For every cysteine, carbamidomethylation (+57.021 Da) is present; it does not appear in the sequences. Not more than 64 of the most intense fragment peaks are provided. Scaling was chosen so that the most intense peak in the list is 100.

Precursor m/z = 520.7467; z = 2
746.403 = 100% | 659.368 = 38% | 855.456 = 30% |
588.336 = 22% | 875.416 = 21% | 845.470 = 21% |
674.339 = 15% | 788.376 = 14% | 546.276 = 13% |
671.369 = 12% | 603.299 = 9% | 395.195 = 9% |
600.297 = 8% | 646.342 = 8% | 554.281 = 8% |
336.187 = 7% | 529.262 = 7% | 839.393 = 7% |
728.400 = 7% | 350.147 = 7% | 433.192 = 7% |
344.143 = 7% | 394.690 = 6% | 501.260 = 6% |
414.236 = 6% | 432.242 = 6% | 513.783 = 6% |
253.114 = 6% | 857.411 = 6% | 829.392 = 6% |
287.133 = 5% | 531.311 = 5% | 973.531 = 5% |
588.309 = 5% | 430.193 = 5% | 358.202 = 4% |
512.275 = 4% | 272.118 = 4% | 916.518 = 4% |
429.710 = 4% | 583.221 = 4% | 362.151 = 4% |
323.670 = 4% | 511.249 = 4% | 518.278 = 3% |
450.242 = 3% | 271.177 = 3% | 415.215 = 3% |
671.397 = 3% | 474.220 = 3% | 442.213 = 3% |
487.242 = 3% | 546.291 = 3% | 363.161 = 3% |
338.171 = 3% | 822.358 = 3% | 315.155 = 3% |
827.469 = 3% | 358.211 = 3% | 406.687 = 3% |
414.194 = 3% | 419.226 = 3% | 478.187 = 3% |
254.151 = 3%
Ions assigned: 253.11: y2, 344.14: b3-H2O, 362.15: b3, 394.69: b8++, 433.19: b4, 478.19: y5-NH3, 518.28: a5, 546.28: b5, 603.30: b6, 646.34: a7, 674.34: b7, 788.38: b8, 857.41: b9-H2O, 875.42: b9
Putative peptide: SHHALGANSF
Match probability: 0.99
Modifications: none; Formula: C45H65N15O14; Precursor error: -4.5 ppm; Intensity explained: 22%; Bond coverage: 7 of 9; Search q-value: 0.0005; From protein: Large ribosomal subunit protein bL32 (rpmF, B8GW65); Protein's organism: Caulobacter vibrioides; Measured neutral mass: 1039.479 Da; Peptide ends: one end was not made by the enzyme; Order taken from the database: S1-H3

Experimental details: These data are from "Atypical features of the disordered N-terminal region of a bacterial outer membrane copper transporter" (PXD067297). Derived from Caulobacter vibrioides NA1000. Recorded for this sample: strain: NA1000; medium: PYE. Enzymatic digestion was performed using trypsin. Spectrometer: timsTOF Pro.